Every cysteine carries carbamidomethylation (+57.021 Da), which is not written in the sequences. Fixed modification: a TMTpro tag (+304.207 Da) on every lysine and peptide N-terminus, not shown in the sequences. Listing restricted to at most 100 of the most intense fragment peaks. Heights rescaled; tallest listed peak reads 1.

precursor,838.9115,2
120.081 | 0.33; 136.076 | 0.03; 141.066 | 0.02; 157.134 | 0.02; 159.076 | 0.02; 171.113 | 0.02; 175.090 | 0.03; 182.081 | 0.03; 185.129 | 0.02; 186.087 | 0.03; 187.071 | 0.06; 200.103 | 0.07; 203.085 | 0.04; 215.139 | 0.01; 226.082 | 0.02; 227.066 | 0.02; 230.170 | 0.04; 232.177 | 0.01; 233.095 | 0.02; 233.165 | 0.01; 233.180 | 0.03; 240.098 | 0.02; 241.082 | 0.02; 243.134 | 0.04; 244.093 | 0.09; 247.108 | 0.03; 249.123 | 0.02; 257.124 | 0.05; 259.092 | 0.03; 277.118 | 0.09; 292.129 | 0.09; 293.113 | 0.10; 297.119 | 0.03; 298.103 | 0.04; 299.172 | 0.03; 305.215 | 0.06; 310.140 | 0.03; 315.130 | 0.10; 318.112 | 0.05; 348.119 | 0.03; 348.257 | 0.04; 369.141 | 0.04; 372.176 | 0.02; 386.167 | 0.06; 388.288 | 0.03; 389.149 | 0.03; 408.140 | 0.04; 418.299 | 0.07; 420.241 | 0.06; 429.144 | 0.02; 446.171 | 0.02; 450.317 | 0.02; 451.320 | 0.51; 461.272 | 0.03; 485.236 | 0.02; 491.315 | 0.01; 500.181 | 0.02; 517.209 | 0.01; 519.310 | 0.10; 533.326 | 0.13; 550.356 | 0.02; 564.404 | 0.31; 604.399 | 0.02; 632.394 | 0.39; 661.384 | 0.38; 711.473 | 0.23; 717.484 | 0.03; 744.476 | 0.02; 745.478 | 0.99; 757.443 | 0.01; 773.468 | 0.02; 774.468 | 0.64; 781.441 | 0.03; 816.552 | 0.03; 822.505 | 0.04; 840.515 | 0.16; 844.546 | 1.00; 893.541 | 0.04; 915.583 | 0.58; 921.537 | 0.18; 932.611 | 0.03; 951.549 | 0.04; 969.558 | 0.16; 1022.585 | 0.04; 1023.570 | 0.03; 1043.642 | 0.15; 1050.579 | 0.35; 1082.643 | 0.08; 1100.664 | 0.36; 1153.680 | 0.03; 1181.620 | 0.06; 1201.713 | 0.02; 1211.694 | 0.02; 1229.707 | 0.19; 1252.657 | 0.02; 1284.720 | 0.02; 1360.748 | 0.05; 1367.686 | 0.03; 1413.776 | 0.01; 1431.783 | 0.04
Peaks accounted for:
120.081 → imm. F
136.076 → imm. Y
182.081 → y1
292.129 → y2-H2O
293.113 → y2-NH3
305.215 → whole tag
310.140 → y2
315.130 → ADQ internal
318.112 → MAD internal
408.140 → y3-NH3
418.299 → b1
446.171 → MADQ internal
533.326 → b2
661.384 → b3
757.443 → b4-NH3
774.468 → b4
893.541 → a5
921.537 → b5
1022.585 → a6
1050.579 → b6
1181.620 → b7
1252.657 → b8
1367.686 → b9
Possible identities:
1) LDQLFEMADQY [secure, 99%]
Formula: C69[13C]7H114N14[15N]2O24S | Calculated monoisotopic mass: 1675.8088 Da | Precursor error: -0.2 ppm | Backbone bonds with an ion: 10 of 10 | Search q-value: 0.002 | Source protein: 2',3'-cyclic-nucleotide 3'-phosphodiesterase (Cnp, P13233) | Protein positions: 130-140 | Species: Rattus norvegicus | Measured neutral mass: 1675.808 Da | Order taken from the database: none

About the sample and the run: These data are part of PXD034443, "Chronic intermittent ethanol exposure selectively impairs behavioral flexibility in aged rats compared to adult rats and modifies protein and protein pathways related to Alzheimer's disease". The sample is from Rattus norvegicus. Sample conditions: material: hippocampus; time: aged (70 weeks old at start); tmt mix: ethanol gavage and water gavage rats; fraction: 2. The peptides come from proteins digested with trypsin. Mass spectrometer: Q Exactive HF.